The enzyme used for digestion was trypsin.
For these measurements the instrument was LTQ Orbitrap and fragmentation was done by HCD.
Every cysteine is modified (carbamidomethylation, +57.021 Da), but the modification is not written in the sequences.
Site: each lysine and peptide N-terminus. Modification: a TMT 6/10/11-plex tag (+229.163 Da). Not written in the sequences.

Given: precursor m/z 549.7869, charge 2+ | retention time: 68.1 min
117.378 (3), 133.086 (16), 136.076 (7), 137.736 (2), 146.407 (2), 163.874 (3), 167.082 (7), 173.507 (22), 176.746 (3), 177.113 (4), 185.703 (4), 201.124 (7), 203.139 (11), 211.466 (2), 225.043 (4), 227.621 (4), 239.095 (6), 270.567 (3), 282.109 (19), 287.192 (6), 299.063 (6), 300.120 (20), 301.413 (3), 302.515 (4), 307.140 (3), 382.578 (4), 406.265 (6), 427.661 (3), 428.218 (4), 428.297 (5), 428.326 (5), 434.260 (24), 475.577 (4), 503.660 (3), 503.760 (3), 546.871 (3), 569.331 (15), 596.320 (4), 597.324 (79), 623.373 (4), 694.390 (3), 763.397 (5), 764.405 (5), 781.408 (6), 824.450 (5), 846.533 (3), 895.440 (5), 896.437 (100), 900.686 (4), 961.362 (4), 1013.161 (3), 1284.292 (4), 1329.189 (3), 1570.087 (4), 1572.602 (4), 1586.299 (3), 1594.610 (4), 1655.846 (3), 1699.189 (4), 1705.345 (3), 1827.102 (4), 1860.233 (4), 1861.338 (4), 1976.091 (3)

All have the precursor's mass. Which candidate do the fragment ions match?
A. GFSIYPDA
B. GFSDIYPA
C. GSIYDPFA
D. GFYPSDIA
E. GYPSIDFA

Candidate D.

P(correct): 0.98
Peak identities: b6 (896.437), b3 (597.324), b2 (434.260), internal PSD (300.120), internal PSD-H2O (282.109), a3 (569.331), y2 (203.139), Imm-Y (136.076), b1 (287.192), b5 (781.408), a2 (406.265), b5-H2O (763.397)